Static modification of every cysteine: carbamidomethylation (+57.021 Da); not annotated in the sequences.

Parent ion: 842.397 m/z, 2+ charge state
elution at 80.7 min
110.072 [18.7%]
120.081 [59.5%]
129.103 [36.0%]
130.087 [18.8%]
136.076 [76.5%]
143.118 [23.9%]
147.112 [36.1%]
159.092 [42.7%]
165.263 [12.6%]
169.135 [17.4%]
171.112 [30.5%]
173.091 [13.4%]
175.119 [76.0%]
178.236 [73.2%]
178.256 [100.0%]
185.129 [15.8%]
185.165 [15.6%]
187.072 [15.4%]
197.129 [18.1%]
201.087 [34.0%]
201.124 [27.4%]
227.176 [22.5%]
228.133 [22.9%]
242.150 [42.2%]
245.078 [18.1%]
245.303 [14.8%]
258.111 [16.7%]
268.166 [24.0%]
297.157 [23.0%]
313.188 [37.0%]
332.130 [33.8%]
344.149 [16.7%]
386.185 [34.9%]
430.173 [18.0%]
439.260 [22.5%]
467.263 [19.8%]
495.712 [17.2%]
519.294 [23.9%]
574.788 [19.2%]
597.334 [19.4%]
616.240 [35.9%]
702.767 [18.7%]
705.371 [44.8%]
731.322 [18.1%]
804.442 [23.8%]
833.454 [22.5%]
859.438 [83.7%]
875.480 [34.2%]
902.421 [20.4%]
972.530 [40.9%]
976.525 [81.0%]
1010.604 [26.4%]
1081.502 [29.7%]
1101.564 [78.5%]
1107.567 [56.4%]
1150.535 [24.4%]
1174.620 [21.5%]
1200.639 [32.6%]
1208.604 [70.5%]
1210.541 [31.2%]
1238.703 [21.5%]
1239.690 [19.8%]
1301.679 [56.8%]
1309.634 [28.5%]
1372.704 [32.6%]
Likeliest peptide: EGMGTTMTAVWVTGSR
How sure: confident, 99%
Mods: none | Calculated mass: 1682.7756 Da | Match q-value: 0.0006 | Measured neutral mass: 1682.779 Da
Ions assigned: imm. W at 159.092 | y1 at 175.119 | b2 at 187.072 | y5 at 519.294 | y6 at 705.371 | y7 at 804.442 | y8 at 875.480 | y9 at 976.525 | y10 at 1107.567 | y11 at 1208.604
Probably mixed in: AVAAATVELPEVMVER, charge 2, m/z 842.95; its peaks: b2 at 171.112 | b3 at 242.150 | b4 at 313.188 | y7 at 859.438 | y9 at 1101.564 | y10 at 1200.639 | y11 at 1301.679

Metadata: Sample from Moorella thermoacetica ATCC 39073. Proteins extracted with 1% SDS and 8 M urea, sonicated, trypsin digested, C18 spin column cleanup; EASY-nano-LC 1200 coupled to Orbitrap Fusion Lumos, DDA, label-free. Sample details: strain: ATCC 39073. The sample was digested using trypsin. These are HCD spectra acquired on Orbitrap Fusion Lumos.